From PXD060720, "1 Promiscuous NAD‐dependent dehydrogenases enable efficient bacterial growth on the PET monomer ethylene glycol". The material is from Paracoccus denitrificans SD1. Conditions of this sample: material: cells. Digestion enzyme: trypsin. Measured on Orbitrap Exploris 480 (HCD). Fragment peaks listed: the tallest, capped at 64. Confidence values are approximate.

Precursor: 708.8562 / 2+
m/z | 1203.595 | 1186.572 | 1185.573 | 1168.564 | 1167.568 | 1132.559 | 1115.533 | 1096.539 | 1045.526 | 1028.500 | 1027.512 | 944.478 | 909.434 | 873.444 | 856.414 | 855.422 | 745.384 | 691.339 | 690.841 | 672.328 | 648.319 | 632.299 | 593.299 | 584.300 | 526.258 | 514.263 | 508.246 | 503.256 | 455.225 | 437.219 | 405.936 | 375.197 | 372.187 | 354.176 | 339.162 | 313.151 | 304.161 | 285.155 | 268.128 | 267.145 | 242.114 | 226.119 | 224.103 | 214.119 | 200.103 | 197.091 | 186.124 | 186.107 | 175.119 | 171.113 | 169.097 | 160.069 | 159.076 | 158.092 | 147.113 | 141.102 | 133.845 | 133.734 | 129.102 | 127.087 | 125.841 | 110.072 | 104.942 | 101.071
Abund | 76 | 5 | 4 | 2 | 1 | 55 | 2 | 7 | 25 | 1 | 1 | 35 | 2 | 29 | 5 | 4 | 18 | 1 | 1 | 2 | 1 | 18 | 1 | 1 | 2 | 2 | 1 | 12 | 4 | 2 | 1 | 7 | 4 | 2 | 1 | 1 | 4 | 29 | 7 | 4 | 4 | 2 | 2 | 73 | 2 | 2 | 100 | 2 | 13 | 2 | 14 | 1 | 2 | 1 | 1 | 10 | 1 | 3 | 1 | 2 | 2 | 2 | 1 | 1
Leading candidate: NVASTAQLEQAER [99%]
Mass error: -1.9 ppm
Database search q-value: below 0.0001
Protein: Efflux transporter, RND family, MFP subunit (Pden_2654, A1B5E7)
Precursor neutral mass: 1415.698 Da
Explained peaks:
- Q immonium, 101.071
- y1-NH3, 158.092
- internal AS, 159.076
- internal VA, 171.113
- y1, 175.119
- a2, 186.124
- b2-NH3, 197.091
- internal AQ, 200.103
- b2, 214.119
- b3-H2O, 267.145
- b3-NH3, 268.128
- b3, 285.155
- y2, 304.161
- b4-H2O, 354.176
- b4, 372.187
- y3, 375.197
- b5-H2O, 455.225
- y4, 503.256
- y9-H2O^2, 514.263
- b6-H2O, 526.258
- y11-H2O^2, 593.299
- y5, 632.299
- b7, 672.328
- y6, 745.384
- y7-NH3, 856.414
- y7, 873.444
- y8, 944.478
- y9-H2O, 1027.512
- y9-NH3, 1028.500
- y9, 1045.526
- y10-NH3, 1115.533
- y10, 1132.559
- y11-NH3, 1186.572
- y11, 1203.595